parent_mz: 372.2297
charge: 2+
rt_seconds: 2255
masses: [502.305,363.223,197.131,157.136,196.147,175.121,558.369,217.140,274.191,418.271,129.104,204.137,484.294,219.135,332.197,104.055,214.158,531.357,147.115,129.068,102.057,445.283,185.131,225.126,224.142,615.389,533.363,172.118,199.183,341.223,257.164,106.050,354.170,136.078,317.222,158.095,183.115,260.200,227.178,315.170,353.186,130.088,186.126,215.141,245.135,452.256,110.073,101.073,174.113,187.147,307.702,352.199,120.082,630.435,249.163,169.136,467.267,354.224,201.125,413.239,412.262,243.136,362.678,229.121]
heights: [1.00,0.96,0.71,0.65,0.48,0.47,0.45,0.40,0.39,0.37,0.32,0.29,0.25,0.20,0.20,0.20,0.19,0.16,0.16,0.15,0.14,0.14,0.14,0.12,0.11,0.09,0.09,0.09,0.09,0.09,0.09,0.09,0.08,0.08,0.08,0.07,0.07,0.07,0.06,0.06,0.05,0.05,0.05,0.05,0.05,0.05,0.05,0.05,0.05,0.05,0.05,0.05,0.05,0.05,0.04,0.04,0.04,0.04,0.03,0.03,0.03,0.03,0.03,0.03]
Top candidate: NALIQGK
Match confidence: 45%
Runners-up: QLGIQGK (confidence 40%); another sequence or form (confidence 15%)
Different peptides fit this precursor.
Measured neutral mass: 742.445 Da
Fragment assignments (first sequence): 147.12 [y1], 204.14 [y2], 332.20 [y3], 445.28 [y4], 558.37 [y5], 412.26 [b4], 129.10 [y1-H2O], 130.09 [y1-NH3], 186.13 [y2-H2O], 315.17 [y3-NH3], 158.10 [a2], 363.22 [precursor-H2O 2+], 101.07 [Q immonium]

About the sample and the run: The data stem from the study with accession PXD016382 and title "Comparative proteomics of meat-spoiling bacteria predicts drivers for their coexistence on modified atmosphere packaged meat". The sample: material: bacterial cells; medium: meat simulation medium; time: exponential growth phase. Enzyme used for proteolysis: trypsin. The spectra come from Q Exactive HF-X, and fragmentation was by HCD.